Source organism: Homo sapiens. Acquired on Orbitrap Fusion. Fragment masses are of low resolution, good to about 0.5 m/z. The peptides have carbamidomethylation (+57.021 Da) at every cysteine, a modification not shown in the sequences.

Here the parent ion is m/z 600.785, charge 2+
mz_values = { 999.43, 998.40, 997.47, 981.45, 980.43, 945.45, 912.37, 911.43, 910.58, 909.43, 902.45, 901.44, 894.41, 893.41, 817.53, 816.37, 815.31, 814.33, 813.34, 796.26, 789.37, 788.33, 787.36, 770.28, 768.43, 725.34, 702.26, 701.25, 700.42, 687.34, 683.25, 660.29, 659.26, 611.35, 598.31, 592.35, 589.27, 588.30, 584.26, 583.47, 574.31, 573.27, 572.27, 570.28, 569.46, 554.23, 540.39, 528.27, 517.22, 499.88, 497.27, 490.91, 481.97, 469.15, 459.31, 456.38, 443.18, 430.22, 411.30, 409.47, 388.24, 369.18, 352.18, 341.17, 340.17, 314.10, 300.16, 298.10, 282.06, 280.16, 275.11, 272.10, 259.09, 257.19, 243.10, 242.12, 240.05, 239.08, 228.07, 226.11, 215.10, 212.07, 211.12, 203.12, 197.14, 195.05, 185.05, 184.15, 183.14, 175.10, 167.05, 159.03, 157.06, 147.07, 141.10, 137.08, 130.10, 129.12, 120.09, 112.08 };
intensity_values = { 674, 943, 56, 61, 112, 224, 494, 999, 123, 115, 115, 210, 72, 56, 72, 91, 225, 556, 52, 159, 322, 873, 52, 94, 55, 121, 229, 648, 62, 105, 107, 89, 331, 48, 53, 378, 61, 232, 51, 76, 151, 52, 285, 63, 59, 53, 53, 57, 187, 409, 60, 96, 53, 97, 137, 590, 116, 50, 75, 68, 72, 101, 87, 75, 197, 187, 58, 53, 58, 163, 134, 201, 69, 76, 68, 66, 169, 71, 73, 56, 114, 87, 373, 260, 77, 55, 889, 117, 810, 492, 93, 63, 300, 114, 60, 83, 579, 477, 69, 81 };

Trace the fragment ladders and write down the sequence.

Precursor m/z 600.785, charge 2+, neutral mass 1199.555 Da.

y ladder, starting at 19.018 for water plus a proton, read from the C-terminus:
y? 185.05: +166.03 = residues not identified by this step
y? 314.10: +129.05 = E
y? 443.18: +129.08 = E
y? 572.27: +129.09 = E
y? 701.25: +128.98 = E
y? 814.33: +113.08 = L/I
y? 911.43: +97.10 = P
y? 998.40: +86.97 = S
From the final y ion to the whole peptide (MH+): 202.16 = a gap, perhaps A + M, or D + S, or T + T

Combined: [gap 202.16]SPLEEEE[gap 166.03]. These steps give only the mass of each gap. L = Leu or Ile.

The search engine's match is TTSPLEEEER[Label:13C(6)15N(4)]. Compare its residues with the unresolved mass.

202.16 = TT (calculated 202.095)
166.03 = R[Label:13C(6)15N(4)] (calculated 166.109)
The whole peptide comes to 1199.555 Da, against 1199.555 measured.

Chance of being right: 99%
Peaks accounted for: y1+ at 185.05 | y2+ at 314.10 | y3+ at 443.18 | y4+ at 572.27 | y5+ at 701.25 | y6+ at 814.33 | y7+ at 911.43 | y7++ at 456.38 | y8+ at 998.40 | y8++ at 499.88 | b2+ at 203.12 | y1-H2O+ at 167.05 | y4-H2O+ at 554.23 | y5-H2O+ at 683.25 | y7-H2O+ at 893.41 | y7-NH3+ at 894.41 | y8-H2O+ at 980.43 | b3-H2O+ at 272.10 | b4-H2O+ at 369.18 | b6-H2O+ at 611.35 | a2+ at 175.10 | y4+ isotope at 573.27 | y5+ isotope at 702.26 | y6+ isotope at 815.31 | y7+ isotope at 912.37 | y8+ isotope at 999.43